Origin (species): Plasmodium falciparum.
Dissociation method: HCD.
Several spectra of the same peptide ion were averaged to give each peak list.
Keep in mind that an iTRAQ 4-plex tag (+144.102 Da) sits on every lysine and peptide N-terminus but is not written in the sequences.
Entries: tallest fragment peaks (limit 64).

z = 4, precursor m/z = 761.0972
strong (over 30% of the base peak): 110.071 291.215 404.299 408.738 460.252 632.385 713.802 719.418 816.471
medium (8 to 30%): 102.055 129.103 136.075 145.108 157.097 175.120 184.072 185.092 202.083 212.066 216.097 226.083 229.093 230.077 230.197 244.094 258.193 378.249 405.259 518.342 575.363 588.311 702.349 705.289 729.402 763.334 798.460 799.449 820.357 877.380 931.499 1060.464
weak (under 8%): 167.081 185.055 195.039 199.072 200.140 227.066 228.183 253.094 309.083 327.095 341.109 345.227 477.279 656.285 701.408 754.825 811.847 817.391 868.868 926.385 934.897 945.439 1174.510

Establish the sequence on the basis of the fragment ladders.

Precursor at m/z 761.0972 and 4+, hence neutral mass 3040.360 Da.

y ladder, read from the C-terminal end, beginning with water plus a proton (19.018):
y1 291.215: +272.197 = K(+144.10)
y2 404.299: +113.084 = L/I
y3 518.342: +114.043 = N
y4 575.363: +57.021 = G
y5 632.385: +57.022 = G
y6 719.418: +87.033 = S
y7 816.471: +97.053 = P
y8 931.499: +115.028 = D
From the end of the y ladder to the whole peptide (MH+): 2109.87 = an open gap

The b series is read from the N-terminus and starts from a proton (1.007):
b1 258.193: +257.186 = L/I with the terminal +144.10
b2 345.227: +87.034 = S
b3 460.252: +115.025 = D
b4 588.311: +128.059 = Q
b5 702.349: +114.038 = N
b7 945.439: +243.090 = maybe D + Q, or E + N, or G + W; order not shown
b8 1060.464: +115.025 = D
b9 1174.510: +114.046 = N

Between the cleavages of b 1174.510 and y 931.499, by the precursor mass: 936.37 = an open gap

That gives LSDQN[gap 243.090]DN[gap 936.37]DPSGGNLK; these steps do not settle the rest. Mass does not tell L from I, so L stands for either.

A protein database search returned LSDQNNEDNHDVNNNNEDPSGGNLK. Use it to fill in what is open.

243.090 = NE (calculated 243.086)
936.37 = HDVNNNNE (calculated 936.369)
Total: 3040.360 Da calculated, 3040.360 Da from the precursor.

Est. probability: 99%
Assignments:
* 816.471 = y7
* 291.215 = y1
* 632.385 = y5
* 719.418 = y6
* 460.252 = b3
* 408.738 = y7++
* 713.802 = b11++
* 404.299 = y2
* 110.071 = immonium H
* 145.108 = whole tag
* 229.093 = NN internal
* 575.363 = y4
* 588.311 = b4
* 705.289 = b11-NH3++
* 230.077 = DN internal
* 820.357 = b13++
* 102.055 = immonium E
* 185.092 = PS internal
* 931.499 = y8
* 184.072 = SGG-H2O internal
* 702.349 = b5
* 518.342 = y3
* 157.097 = PS-CO internal
* 258.193 = b1
* 244.094 = DQ internal
* 763.334 = b12++
* 216.097 = DQ-CO internal
* 877.380 = b14++
* 1060.464 = b8
* 202.083 = SGG internal
* 798.460 = y7-H2O
* 230.197 = a1
* 799.449 = y7-NH3
* 811.847 = b13-NH3++
* 1174.510 = b9
* 945.439 = b7
* 656.285 = b10++
* 868.868 = b14-NH3++
* 701.408 = y6-H2O
* 167.081 = PS-H2O internal
* 754.825 = b12-NH3++
* 253.094 = HD internal
* 345.227 = b2